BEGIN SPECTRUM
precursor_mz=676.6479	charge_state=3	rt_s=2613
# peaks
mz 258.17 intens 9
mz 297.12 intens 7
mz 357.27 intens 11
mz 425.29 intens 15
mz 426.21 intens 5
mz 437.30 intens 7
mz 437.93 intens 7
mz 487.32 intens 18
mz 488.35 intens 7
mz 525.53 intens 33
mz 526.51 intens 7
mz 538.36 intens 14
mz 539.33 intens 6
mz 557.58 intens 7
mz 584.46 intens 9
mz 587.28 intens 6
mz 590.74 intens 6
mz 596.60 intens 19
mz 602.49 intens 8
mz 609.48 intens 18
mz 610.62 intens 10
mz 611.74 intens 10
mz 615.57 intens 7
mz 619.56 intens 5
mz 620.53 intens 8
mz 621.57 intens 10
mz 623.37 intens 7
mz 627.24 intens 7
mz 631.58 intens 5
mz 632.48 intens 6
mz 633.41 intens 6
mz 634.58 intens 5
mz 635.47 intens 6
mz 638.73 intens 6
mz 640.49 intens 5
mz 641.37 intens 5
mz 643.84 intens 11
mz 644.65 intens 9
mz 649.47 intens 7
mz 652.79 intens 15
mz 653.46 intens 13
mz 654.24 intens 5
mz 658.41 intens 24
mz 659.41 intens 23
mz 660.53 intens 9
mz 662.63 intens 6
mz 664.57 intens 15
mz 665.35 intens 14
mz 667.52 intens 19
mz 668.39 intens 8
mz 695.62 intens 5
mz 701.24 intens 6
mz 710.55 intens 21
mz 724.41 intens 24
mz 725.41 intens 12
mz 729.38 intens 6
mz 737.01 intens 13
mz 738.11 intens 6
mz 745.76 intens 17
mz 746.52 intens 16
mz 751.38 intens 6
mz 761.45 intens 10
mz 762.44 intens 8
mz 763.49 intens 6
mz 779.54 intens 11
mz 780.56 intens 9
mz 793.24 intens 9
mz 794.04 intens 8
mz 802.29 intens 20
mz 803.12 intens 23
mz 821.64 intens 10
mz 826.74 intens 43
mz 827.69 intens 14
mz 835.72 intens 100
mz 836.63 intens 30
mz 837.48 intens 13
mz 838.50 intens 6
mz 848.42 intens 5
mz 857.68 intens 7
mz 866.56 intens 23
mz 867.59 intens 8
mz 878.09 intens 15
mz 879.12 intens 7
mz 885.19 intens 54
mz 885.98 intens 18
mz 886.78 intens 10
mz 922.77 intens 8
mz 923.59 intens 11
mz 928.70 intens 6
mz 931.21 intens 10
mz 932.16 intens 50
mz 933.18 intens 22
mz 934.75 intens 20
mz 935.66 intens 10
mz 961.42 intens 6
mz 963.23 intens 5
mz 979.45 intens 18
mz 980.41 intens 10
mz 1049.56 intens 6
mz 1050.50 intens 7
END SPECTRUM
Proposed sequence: N(deam)GTLDHPDQPDLDAIKMF
Confidence in the match: very strong, 98%
Chemical formula: C88H134N22O31S
Backbone bonds with an ion: 12 of 17
Explained peaks:
| m/z | ion |
|---|---|
| 932.16 | b17²⁺ |
| 525.53 | y9²⁺ |
| 724.41 | y6 |
| 866.56 | b16²⁺ |
| 710.55 | b13²⁺ |
| 596.60 | b11²⁺ |
| 609.48 | y5 |
| 979.45 | b9 |
| 745.76 | b14²⁺ |
| 878.09 | y15²⁺ |
| 425.29 | y3 |
| 652.79 | b12²⁺ |
| 538.36 | y4 |
| 725.41 | y6+i |
| 821.64 | y14²⁺ |
| 980.41 | b9+i |
| 297.12 | y2 |
| 539.33 | y4+i |
| 1049.56 | y9 |
| 928.70 | y16²⁺ |
| 695.62 | y12²⁺ |

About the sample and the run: Sample: Homo sapiens. Experimental condition: strain: MCF-10A; material: cells, GFP-CELF1 immunoprecipitate gel band; genotype: overexpression of GFP-tagged wild-type CELF1; extract: chymotrypsin digest. The protease used was chymotrypsin. Spectra were acquired by CID fragmentation; the instrument was Orbitrap Fusion Lumos. Expect fragment mass errors of up to 0.5 m/z.